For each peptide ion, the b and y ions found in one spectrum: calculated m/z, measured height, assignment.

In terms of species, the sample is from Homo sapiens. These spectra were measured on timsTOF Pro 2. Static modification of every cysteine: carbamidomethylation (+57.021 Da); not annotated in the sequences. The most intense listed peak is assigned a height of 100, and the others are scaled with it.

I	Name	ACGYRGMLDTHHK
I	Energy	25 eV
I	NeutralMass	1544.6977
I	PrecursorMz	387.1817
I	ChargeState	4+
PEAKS
'1024.434': 33 = b9
'881.430': 85 = y7
'750.389': 33 = y6
'657.822': 63 = y11²⁺
'637.305': 87 = y5
'629.311': 69 = y10²⁺
'522.278': 48 = y4
'421.231': 47 = y3
'375.698': 20 = y6²⁺
'284.172': 100 = y2
'261.643': 77 = y4²⁺

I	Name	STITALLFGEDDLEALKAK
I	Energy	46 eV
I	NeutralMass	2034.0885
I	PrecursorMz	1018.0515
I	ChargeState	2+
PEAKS
'1561.847': 46 = y14
'1335.679': 32 = y12
'1188.611': 25 = y11
'1148.583': 53 = b11
'1131.589': 10 = y10
'904.514': 37 = b9
'887.520': 49 = y8
'700.424': 51 = b7
'659.409': 92 = y6
'474.256': 100 = b5
'403.219': 93 = b4

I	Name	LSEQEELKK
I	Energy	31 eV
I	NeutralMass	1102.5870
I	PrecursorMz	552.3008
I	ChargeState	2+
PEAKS
'990.510': 40 = y8
'903.478': 100 = y7
'774.436': 32 = y6
'716.310': 14 = b6
'646.377': 36 = y5
'517.334': 77 = y4
'388.292': 39 = y3

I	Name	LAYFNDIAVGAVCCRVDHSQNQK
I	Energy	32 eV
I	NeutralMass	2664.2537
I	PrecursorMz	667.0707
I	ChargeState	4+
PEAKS
'1431.622': 13 = y11
'1159.542': 24 = y20²⁺
'1086.008': 20 = y19²⁺
'1064.541': 25 = b10
'1028.986': 23 = y18²⁺
'971.473': 17 = y17²⁺
'962.956': 31 = b17²⁺
'955.459': 10 = y8
'914.931': 39 = y16²⁺
'908.451': 19 = b8
'879.412': 23 = y15²⁺
'856.391': 14 = y7
'837.414': 28 = b7
'829.878': 100 = y14²⁺
'801.367': 26 = y13²⁺
'765.849': 22 = y12²⁺
'741.364': 24 = y6
'724.330': 16 = b6
'716.314': 24 = y11²⁺
'636.299': 21 = y10²⁺
'609.303': 26 = b5
'604.305': 19 = y5
'556.284': 31 = y9²⁺
'495.260': 17 = b4
'389.214': 17 = y3
'348.192': 33 = b3

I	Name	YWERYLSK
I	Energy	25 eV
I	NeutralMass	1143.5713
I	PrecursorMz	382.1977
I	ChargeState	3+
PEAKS
'795.436': 5 = y6
'666.393': 40 = y5
'635.294': 40 = b4
'491.261': 59 = y7²⁺
'398.222': 100 = y6²⁺
'347.229': 30 = y3

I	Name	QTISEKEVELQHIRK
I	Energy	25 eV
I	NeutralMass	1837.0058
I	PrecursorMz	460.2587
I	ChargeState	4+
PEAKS
'923.542': 67 = y7
'804.957': 89 = y13²⁺
'794.500': 29 = y6
'748.415': 86 = y12²⁺
'704.899': 64 = y11²⁺
'681.415': 16 = y5
'640.378': 100 = y10²⁺
'579.306': 74 = b10²⁺
'576.330': 65 = y9²⁺
'559.272': 28 = b5
'553.357': 70 = y4
'511.809': 76 = y8²⁺
'462.275': 81 = y7²⁺
'430.230': 29 = b4
'416.298': 45 = y3
'408.709': 66 = b7²⁺
'397.753': 81 = y6²⁺
'303.214': 65 = y2

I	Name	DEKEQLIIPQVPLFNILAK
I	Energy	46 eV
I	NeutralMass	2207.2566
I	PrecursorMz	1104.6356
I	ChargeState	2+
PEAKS
'1465.914': 33 = y13
'1239.746': 98 = y11
'969.525': 100 = b8
'915.566': 24 = y8
'856.441': 89 = b7
'743.357': 11 = b6
'705.429': 60 = y6
'373.172': 71 = b3

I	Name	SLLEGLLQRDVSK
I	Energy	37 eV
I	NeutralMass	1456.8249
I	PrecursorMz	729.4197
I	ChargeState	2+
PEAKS
'1311.727': 45 = b12
'1257.716': 52 = y11
'1224.695': 62 = b11
'1144.632': 43 = y10
'1015.589': 69 = y9
'958.568': 86 = y8
'845.484': 22 = y7
'732.400': 72 = y6
'726.440': 83 = b7
'613.356': 35 = b6
'604.341': 92 = y5
'500.271': 62 = b5
'448.240': 91 = y4
'443.250': 97 = b4
'333.213': 87 = y3
'314.207': 100 = b3

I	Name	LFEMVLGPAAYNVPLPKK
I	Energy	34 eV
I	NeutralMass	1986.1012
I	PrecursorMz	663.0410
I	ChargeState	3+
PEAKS
'1367.805': 40 = y13
'1254.720': 42 = y12
'1197.699': 71 = y11
'1029.609': 33 = y9
'1029.544': 36 = b10
'958.572': 60 = y8
'937.516': 83 = y17²⁺
'863.982': 30 = y16²⁺
'799.460': 55 = y15²⁺
'795.509': 65 = y7
'790.417': 56 = b7
'733.940': 56 = y14²⁺
'684.406': 72 = y13²⁺
'681.466': 24 = y6
'627.864': 65 = y12²⁺
'620.311': 53 = b5
'599.353': 100 = y11²⁺
'582.397': 78 = y5
'521.243': 48 = b4
'485.345': 37 = y4
'390.202': 70 = b3
'372.261': 47 = y3
'261.160': 48 = b2

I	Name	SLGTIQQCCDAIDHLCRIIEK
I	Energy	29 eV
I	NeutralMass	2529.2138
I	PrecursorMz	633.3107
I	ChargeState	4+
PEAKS
'1296.709': 14 = y10
'1086.522': 20 = y17²⁺
'1068.598': 18 = y8
'1029.979': 41 = y16²⁺
'965.950': 35 = y15²⁺
'931.539': 14 = y7
'901.921': 100 = y14²⁺
'888.424': 22 = b8
'821.906': 31 = y13²⁺
'741.890': 52 = y12²⁺
'728.394': 6 = b7
'684.377': 31 = y11²⁺
'658.425': 22 = y5
'648.858': 33 = y10²⁺
'600.335': 7 = b6
'592.316': 27 = y9²⁺
'534.803': 33 = y8²⁺
'472.277': 21 = b5
'389.239': 22 = y3
'359.193': 28 = b4